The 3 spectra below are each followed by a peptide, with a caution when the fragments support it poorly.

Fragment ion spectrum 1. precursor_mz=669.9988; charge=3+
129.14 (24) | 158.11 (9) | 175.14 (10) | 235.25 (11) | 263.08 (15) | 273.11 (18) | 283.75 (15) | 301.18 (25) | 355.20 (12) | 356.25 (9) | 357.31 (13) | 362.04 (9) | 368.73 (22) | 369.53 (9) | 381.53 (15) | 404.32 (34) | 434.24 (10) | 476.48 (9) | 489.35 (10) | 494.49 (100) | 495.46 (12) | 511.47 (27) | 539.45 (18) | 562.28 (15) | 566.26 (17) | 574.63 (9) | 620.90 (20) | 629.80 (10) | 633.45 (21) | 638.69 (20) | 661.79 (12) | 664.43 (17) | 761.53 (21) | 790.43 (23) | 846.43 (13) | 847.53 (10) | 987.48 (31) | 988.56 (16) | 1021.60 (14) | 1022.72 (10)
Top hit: HYQHVAAVDPEKAQQMR
Confidence: 99%
Taxon: Homo sapiens; Observed mass: 2006.975 Da; Residues the ladder does not order: H1-Y2, Q3-H4, V5-A6, V8-D9, P10-E11, Q15-M16
Peaks accounted for: {"158.11": "y1-NH3+", "175.14": "y1+", "273.11": "a2+", "283.75": "b4++", "301.18": "b2+", "368.73": "b6++", "381.53": "y6++", "404.32": "b7++", "434.24": "y3+", "494.49": "y8++", "511.47": "b9++", "562.28": "y4+", "566.26": "b4+", "633.45": "y5+", "761.53": "y6+", "790.43": "y14++ or b7-NH3+", "987.48": "y8+", "988.56": "y8+ isotope", "1021.60": "b9+", "1022.72": "b9+ isotope"}

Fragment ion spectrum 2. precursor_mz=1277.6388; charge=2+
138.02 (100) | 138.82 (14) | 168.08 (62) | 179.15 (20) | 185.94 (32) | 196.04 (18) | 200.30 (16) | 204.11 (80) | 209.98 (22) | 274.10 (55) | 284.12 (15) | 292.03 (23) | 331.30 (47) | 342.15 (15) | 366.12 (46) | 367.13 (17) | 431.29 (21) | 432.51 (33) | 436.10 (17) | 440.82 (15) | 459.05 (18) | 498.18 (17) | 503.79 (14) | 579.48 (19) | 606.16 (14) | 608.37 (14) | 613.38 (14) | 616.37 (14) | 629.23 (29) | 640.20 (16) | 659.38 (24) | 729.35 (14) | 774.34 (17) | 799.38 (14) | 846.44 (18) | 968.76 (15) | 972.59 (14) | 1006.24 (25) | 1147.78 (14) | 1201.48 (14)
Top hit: LFEFSLDDLPSEFQQVNITPSK
Confidence: 60%
Observed mass: 2553.263 Da
Peaks accounted for: {"331.30": "y3+", "432.51": "y4+", "659.38": "y6+", "1147.78": "y20++"}

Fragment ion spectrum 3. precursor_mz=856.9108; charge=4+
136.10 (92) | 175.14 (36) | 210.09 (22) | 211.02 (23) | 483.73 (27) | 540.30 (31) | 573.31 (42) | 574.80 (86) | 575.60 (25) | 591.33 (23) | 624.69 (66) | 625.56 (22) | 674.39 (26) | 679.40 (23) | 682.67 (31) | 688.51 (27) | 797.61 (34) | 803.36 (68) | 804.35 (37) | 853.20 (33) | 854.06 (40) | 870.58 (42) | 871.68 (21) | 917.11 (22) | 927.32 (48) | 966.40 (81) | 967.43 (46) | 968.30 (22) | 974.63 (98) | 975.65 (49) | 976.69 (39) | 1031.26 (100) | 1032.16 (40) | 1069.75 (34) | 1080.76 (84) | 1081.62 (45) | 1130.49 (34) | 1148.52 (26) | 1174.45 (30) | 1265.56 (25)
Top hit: GTVDPPSSAGPLETSSGPPVLGGNSNSNSSGGAGTVGR
Confidence: 60%
Observed mass: 3423.614 Da
Peaks accounted for: {"175.14": "y1+", "483.73": "b11++", "674.39": "y8+", "966.40": "b11+", "967.43": "b11+ isotope", "1031.26": "b23++"}

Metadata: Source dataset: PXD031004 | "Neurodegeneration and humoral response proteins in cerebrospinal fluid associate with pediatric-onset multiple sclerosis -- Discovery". Taxonomy: Homo sapiens. Protease for the digest: trypsin. Acquired on Orbitrap Fusion. Fragment masses are of low resolution, good to about 0.5 m/z.